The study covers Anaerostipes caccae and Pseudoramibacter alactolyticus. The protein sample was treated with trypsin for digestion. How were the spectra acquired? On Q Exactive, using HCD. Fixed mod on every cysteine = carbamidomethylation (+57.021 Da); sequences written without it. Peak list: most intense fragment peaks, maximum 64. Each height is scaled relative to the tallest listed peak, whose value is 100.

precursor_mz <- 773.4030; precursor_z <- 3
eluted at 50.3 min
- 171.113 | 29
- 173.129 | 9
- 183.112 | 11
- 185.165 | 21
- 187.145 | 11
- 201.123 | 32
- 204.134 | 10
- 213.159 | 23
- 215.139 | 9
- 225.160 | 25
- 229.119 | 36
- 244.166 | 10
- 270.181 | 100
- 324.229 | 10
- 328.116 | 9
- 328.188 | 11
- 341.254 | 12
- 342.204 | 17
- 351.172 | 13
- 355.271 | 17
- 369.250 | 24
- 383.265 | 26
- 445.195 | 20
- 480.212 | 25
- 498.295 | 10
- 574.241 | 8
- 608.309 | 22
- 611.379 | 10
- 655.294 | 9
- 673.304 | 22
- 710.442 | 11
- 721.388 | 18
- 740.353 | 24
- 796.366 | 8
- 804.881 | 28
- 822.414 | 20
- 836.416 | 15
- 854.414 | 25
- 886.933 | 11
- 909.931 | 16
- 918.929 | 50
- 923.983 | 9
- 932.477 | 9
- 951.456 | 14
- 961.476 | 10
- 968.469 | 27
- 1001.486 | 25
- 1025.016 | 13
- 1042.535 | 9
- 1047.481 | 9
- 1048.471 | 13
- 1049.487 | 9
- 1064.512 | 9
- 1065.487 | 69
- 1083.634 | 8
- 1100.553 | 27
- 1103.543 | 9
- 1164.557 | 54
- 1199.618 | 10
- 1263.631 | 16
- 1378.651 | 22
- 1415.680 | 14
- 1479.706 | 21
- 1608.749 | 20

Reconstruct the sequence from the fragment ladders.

A precursor at m/z 773.4030 with charge 3+ means a neutral mass of 2317.187 Da.

y ladder as read from the C-terminus, with water plus a proton (19.018) as the base:
y2 204.134: +185.116 = possibly G + K
y3 351.172: +147.038 = M(+15.99)
y4 480.212: +129.040 = E
y5 608.309: +128.097 = K
y6 721.388: +113.079 = L/I
y7 836.416: +115.028 = D
y8 951.456: +115.040 = D
y9 1065.487: +114.031 = N
y10 1164.557: +99.070 = V
y11 1263.631: +99.074 = V
y12 1378.651: +115.020 = D
y13 1479.706: +101.055 = T
y14 1608.749: +129.043 = E
Spacing between the final y ion and MH+: 709.45 = an unread stretch

b ladder, starting at 1.007 for a proton, read from the N-terminus:
b2 171.113: +170.106 = possibly A + V, or G + L/I
b3 270.181: +99.068 = V
b4 383.265: +113.084 = L/I
b6 611.379: +228.114 = possibly D + L/I, or E + V
b7 710.442: +99.063 = V

The steps fix [170.106]VL[228.114]VETDVVNDDLKEM[+15.9949][185.116], where a mass stands for residues that they leave open. L = Leu or Ile.

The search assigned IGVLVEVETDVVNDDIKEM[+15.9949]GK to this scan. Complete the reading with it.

The gap of 170.106 is IG, calculated 170.106.
The gap of 228.114 is VE, calculated 228.111.
The gap of 185.116 is GK, calculated 185.116.
The peptide's calculated mass is 2317.172 Da.

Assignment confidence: 0.99
Fragment matches: b2 = 171.11; int(VL-CO) = 185.17; int(VE-CO) = 201.12; y2 = 204.13; int(VL) = 213.16; int(VE) = 229.12; b3 = 270.18; int(VEV) = 328.19; int(LVE) = 342.20; y3 = 351.17; a4 = 355.27; int(GVLV) = 369.25; b4 = 383.27; int(VETD) = 445.20; y4 = 480.21; y5 = 608.31; b6 = 611.38; b7 = 710.44; y6 = 721.39; y13^2 = 740.35; y14-NH3^2 = 796.37; y14^2 = 804.88; y15-CH4SO^2 = 822.41; y7 = 836.42; y15^2 = 854.41; y16-CH4SO^2 = 886.93; y16-H2O^2 = 909.93; y16^2 = 918.93; y8 = 951.46; y17^2 = 968.47; y9-CH4SO = 1001.49; y18^2 = 1025.02; y9-H2O = 1047.48; y9-NH3 = 1048.47; y9 = 1065.49; y10-CH4SO = 1100.55; y10 = 1164.56; y11 = 1263.63; y12 = 1378.65; y13 = 1479.71; y14 = 1608.75